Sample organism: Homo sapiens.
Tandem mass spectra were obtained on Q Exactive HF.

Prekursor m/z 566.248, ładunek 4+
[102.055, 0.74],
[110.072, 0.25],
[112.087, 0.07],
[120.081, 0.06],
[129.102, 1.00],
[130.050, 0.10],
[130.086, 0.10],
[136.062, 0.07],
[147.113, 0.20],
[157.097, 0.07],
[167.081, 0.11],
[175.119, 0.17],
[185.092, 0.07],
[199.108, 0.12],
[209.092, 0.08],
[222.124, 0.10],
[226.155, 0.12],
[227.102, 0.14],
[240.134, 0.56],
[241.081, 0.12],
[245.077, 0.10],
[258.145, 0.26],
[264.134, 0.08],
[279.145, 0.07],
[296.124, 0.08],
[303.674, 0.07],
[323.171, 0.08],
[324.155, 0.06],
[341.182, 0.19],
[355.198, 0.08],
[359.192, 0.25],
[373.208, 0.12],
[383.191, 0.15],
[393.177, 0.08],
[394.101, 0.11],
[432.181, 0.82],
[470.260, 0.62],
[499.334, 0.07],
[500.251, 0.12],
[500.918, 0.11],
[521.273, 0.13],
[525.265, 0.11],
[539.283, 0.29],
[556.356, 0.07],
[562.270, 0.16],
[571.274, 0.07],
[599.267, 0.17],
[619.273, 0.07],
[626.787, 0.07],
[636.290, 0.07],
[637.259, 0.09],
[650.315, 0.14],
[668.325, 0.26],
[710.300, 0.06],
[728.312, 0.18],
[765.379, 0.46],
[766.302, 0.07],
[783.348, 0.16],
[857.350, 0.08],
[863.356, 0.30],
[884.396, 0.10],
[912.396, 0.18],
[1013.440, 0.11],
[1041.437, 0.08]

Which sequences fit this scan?
EKTPSPKEEDEEPES[Phospho]PPEK (prob. 0.99)

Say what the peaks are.
147.113 y1; 373.208 y3; 470.260 y4; 637.259 y5; 766.302 y6; 863.356 y7; 432.181 y7++; 258.145 b2; 359.192 b3; 571.274 b10++; 129.102 y1-H2O; 130.086 y1-NH3; 355.198 y3-H2O; 539.283 y5-H3PO4; 668.325 y6-H3PO4; 765.379 y7-H3PO4; 383.191 y7-H3PO4++; 240.134 b2-H2O; 341.182 b3-H2O; 525.265 b5-H2O; 562.270 b10-H2O++; 626.787 b11-H2O++; 102.055 a1; 157.097 int(PS-CO); 167.081 int(PS-H2O); 185.092 int(PS); 199.108 int(TP); 209.092 int(EP-H2O); 226.155 int(PK); 227.102 int(EP); 245.077 int(ED); 324.155 int(PPE); 394.101 int(PES[Phospho]); 599.267 int(PKEED); 728.312 int(PKEEDE)

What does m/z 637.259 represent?
The identity of the m/z 637.259 peak is y5: the last 5 residues (SPPEK), charge 1+.